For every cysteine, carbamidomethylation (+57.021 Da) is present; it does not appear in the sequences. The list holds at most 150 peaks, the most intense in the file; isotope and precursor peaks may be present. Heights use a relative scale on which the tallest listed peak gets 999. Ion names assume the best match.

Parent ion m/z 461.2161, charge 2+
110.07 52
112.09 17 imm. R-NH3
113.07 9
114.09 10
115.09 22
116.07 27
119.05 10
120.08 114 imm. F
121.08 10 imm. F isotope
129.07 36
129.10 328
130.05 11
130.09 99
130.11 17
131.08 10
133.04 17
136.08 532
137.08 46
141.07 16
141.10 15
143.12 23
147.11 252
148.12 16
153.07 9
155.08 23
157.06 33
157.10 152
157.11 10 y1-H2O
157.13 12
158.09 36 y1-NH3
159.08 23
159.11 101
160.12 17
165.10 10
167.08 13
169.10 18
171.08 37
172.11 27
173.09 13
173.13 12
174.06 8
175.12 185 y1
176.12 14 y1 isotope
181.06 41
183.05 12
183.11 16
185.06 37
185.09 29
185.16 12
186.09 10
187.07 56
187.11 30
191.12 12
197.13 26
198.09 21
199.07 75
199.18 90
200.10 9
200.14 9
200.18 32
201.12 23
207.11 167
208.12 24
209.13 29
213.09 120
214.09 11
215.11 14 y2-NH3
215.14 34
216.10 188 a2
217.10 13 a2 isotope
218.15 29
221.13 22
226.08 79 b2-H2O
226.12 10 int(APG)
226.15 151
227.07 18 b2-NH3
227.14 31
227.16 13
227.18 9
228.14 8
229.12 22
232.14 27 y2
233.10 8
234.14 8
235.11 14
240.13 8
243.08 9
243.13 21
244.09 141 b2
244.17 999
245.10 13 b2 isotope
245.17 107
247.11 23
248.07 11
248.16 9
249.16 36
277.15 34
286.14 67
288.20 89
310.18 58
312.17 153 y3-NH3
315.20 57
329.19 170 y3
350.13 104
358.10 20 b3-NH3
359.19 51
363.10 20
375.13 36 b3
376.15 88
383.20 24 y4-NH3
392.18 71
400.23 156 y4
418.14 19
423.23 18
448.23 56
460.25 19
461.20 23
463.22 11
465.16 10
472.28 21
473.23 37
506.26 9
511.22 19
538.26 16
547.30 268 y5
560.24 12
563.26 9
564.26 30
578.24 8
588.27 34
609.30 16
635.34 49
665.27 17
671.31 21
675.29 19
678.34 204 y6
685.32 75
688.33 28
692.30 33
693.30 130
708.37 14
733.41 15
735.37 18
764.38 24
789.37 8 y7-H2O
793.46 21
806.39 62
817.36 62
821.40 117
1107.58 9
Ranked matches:
1. NEMFAPGR (prob. 0.99)
Theoretical neutral mass: 920.4174 Da | Precursor mass error: +0.2 ppm | Matched intensity: 24% | Bonds covered: 6 of 7 | Protein's organism: Spodoptera frugiperda | Neutral mass: 920.418 Da | Order taken from the database: N1-E2

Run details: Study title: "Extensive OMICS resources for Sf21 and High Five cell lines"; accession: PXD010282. The study covers Spodoptera frugiperda and Trichoplusia ni. Conditions of this sample: strain: Sf21; material: cells; extract: tryptic peptides, high pH reversed-phase prefractionated; method: MaxQuant Andromeda peak list, HCD FTMS. Cleavage enzyme: trypsin. Peaks come from MaxQuant's processed lists, in which most multiply charged fragments are given as 1+.